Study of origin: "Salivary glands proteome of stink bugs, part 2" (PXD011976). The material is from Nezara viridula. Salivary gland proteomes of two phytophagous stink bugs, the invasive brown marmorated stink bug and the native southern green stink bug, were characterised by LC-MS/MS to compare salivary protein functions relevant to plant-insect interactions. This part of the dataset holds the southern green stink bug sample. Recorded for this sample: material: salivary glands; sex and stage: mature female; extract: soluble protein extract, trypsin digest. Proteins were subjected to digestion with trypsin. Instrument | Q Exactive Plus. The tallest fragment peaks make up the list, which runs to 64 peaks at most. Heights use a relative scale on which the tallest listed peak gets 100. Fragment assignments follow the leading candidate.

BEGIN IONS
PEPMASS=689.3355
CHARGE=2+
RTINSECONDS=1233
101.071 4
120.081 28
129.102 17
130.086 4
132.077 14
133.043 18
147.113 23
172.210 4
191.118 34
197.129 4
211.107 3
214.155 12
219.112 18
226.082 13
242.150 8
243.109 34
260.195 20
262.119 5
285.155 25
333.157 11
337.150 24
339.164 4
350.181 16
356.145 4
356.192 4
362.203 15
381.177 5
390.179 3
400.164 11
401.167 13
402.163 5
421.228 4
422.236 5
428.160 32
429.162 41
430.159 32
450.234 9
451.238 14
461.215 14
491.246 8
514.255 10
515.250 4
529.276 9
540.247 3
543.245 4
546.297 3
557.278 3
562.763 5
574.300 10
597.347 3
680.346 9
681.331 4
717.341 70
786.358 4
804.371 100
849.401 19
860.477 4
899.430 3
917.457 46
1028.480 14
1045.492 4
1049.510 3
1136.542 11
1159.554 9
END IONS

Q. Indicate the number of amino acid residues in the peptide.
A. Its length is 12 residues.

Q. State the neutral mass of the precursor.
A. The value is 1376.656 Da, the product of (m/z − 1.00728) and 2.

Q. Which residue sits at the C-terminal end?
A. K, lysine.

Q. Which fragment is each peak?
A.
  147.113 y1
  362.203 y3
  491.246 y4
  717.341 y6
  804.371 y7
  917.457 y8
  1159.554 y10
  219.112 b2
  333.157 b3
  461.215 b4
  574.300 b5
  129.102 y1-H2O
  130.086 y1-NH3
  786.358 y7-H2O
  1028.480 y9-NH3
  514.255 y9-H2O(2+)
  191.118 a2
  214.155 internal QL-CO
  242.150 internal QL
  243.109 internal NQ
  262.119 internal FN
  356.145 internal PEE
  356.192 internal NQL
  390.179 internal FNQ
  101.071 Imm-Q
  120.081 Imm-F

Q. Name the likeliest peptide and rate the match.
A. AFNQLSPEESQK
Assignment confidence: 0.99

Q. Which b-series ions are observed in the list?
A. b2, b3, b4 and b5.